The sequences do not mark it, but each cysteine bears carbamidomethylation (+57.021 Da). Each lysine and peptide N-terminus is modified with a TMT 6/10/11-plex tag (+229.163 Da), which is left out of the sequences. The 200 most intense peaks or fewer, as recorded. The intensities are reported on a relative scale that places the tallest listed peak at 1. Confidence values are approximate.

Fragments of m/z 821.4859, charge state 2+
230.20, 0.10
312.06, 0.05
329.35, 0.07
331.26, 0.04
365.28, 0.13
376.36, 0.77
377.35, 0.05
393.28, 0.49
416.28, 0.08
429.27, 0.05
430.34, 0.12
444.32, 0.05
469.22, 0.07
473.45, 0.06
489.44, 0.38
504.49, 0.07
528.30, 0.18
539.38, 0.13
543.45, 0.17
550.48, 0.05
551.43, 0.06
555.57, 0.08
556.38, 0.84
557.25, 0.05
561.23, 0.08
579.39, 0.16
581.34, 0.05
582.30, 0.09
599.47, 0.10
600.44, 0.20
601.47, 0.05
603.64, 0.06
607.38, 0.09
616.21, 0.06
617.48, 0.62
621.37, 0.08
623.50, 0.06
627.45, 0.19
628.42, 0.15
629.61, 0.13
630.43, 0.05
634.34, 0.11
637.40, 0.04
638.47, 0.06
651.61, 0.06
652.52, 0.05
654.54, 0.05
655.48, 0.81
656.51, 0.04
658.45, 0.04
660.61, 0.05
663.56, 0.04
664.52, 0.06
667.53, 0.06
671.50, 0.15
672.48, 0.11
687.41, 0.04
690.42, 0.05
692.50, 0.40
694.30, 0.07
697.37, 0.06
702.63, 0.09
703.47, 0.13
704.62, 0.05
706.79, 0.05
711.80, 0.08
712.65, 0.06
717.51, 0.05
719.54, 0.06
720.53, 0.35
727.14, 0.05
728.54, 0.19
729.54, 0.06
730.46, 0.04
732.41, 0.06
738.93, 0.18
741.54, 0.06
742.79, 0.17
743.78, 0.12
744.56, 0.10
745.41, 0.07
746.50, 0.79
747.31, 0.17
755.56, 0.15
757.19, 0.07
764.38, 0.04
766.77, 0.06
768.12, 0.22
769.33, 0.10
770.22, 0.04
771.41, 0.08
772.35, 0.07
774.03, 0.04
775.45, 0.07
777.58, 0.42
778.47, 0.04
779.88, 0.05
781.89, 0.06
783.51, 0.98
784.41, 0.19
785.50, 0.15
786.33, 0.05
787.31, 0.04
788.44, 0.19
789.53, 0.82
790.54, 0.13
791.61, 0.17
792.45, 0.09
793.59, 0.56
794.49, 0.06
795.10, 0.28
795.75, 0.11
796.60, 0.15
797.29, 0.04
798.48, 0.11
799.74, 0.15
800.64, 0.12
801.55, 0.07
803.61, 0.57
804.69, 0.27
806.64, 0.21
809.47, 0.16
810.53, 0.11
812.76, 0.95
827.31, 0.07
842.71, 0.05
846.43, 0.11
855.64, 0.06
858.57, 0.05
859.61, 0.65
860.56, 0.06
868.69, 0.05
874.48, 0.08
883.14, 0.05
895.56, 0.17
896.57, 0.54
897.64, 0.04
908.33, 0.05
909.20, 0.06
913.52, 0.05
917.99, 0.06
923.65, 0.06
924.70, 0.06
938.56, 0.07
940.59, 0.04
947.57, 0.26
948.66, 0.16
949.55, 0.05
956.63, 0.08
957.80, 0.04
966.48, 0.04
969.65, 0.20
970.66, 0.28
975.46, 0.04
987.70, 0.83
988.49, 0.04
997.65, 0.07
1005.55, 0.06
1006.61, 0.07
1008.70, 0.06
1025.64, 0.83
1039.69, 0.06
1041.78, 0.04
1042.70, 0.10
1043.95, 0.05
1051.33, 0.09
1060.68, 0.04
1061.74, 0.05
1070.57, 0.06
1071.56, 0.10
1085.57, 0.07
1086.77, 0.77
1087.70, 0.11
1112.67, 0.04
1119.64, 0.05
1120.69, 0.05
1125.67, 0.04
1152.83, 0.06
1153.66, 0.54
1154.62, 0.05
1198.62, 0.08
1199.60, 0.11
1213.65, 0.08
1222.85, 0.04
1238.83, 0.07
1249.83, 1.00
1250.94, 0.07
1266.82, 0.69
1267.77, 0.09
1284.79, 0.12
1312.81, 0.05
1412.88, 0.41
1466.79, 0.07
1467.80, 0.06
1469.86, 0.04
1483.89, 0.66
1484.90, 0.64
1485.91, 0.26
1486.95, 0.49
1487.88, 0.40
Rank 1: YYVQLEQLK (99%)
Modified residues: only the fixed ones; Calculated mass: 1640.9543 Da; Precursor error: +1.8 ppm; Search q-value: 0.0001; Precursor neutral mass: 1640.957 Da
Fragment ions:
a1 365.28
y1 376.36
y1+i 377.35
b1 393.28
y5²⁺ 430.34
y2 489.44
a2 528.30
b2 556.38
b2+i 557.25
y3-H2O 599.47
y3-NH3 600.44
y3-NH3+i 601.47
y3 617.48
a3 627.45
b3-H2O 637.40
b3 655.48
b3+i 656.51
y4-H2O 728.54
y4 746.50
y4+i 747.31
b4 783.51
b4+i 784.41
p-H2O²⁺ 812.76
y5 859.61
y5+i 860.56
b5 896.57
b5+i 897.64
y6-H2O 969.65
y6-NH3 970.66
y6 987.70
b6-NH3 1008.70
b6 1025.64
y7 1086.77
y7+i 1087.70
b7 1153.66
b7+i 1154.62
y8 1249.83
y8+i 1250.94
b8 1266.82
b8+i 1267.77

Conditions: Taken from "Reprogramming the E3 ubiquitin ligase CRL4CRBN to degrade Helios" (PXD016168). This one is from Homo sapiens. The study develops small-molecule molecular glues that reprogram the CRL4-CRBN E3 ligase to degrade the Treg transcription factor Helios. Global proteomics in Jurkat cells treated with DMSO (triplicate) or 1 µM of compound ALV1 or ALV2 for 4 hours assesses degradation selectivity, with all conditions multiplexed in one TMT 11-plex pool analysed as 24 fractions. Experimental condition: run type: fraction series; strain: Jurkat; material: cells; health: T-cell acute lymphoblastic leukemia cell line; time: 4 hours; tmt channels: vehicle (DMSO) x3, ALV1 1 µM, ALV2 1 µM; fraction: 14. The digest was prepared with trypsin. Peptides were fragmented with CID and the spectra were recorded on Orbitrap Fusion Lumos. Fragments were measured at unit resolution, so match them within 0.5 m/z.